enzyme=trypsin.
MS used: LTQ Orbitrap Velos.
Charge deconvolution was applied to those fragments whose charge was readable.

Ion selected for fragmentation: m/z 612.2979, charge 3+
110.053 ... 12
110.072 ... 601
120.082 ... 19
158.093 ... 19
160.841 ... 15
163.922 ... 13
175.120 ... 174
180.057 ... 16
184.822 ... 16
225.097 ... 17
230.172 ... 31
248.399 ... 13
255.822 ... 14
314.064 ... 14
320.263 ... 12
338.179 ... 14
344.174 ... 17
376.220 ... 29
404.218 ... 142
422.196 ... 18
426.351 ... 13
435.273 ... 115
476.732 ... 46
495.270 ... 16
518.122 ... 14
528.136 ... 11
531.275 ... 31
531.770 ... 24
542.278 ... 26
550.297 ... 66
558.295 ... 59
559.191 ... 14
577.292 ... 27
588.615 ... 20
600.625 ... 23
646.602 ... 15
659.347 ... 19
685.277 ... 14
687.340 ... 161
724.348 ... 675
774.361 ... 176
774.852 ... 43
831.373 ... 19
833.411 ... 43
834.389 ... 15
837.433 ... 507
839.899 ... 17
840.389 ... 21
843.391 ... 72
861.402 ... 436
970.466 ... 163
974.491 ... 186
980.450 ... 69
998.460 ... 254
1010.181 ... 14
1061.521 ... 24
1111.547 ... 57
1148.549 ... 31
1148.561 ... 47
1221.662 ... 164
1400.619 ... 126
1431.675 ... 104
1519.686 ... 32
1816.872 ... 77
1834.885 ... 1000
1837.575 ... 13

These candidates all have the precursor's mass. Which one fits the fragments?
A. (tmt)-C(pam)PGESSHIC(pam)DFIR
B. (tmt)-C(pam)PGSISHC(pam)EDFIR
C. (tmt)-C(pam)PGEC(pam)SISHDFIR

Best fit: A

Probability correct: 99%
Peak assignments: 175.120 y1; 435.273 y3; 550.297 y4; 724.348 y5; 837.433 y6; 974.491 y7; 1061.521 y8; 1148.549 y9; 1431.675 y12; 404.218 b1; 558.295 b3; 687.340 b4; 774.361 b5; 861.402 b6; 998.460 b7; 1111.547 b8; 1400.619 b10; 158.093 y1-NH3; 843.391 b6-H2O; 980.450 b7-H2O; 376.220 a1; 833.411 a6; 970.466 a7; 1834.885 p; 225.097 int. SH; 110.072 imm(H); 120.082 imm(F); 230.172 whole tag